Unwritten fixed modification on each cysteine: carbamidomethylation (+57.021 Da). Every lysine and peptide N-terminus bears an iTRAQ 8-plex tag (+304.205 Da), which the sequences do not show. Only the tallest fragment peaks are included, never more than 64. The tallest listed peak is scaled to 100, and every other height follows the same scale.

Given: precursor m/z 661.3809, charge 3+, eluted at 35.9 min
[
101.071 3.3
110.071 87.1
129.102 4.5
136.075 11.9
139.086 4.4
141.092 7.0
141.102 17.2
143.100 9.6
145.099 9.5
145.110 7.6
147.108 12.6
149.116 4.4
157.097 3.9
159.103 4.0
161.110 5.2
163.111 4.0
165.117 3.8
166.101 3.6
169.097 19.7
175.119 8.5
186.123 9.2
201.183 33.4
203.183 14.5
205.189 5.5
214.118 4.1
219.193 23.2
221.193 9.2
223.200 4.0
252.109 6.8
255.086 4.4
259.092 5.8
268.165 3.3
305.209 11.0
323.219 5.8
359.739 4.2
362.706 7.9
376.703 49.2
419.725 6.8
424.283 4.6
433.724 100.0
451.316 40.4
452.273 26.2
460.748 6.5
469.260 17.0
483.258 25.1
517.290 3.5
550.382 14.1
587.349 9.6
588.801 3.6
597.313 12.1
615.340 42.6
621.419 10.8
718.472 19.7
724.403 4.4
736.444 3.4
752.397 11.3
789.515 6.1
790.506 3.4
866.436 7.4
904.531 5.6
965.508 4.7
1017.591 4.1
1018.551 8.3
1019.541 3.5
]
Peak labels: [(451.316, "y1+ +K"), (550.382, "y2+ +V"), (621.419, "y3+ +A"), (718.472, "y4+ +P"), (359.739, "y4++"), (452.273, "b1+ +F"), (615.340, "b2+ +Y"), (752.397, "b3+ +H"), (376.703, "b3++"), (866.436, "b4+ +N"), (433.724, "b4++"), (424.283, "a1+"), (587.349, "a2+"), (724.403, "a3+"), (141.102, "PA-CO internal"), (169.097, "PA internal"), (252.109, "HN internal"), (268.165, "PAV internal"), (110.071, "immonium H"), (136.075, "immonium Y"), (305.209, "whole tag")]
Peptide: FYHNIIDGPAVK
Reliability: 99%
Mods: only the fixed ones; Chemical formula: C79[13C]14H144N22[15N]2O23; Monoisotopic mass: 1981.1247 Da; Precursor error: -1.9 ppm; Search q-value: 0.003; Neutral mass: 1981.121 Da

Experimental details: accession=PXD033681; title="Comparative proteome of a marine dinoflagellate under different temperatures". The sample originates from Prorocentrum donghaiense. Conditions of this sample: material: cells; medium: K medium in filtered seawater (30 psu); itraq mix: 19, 22, 25 and 28 °C, two biological replicates each. The peptides come from proteins digested with trypsin. MS/MS on Q Exactive, fragmentation by HCD.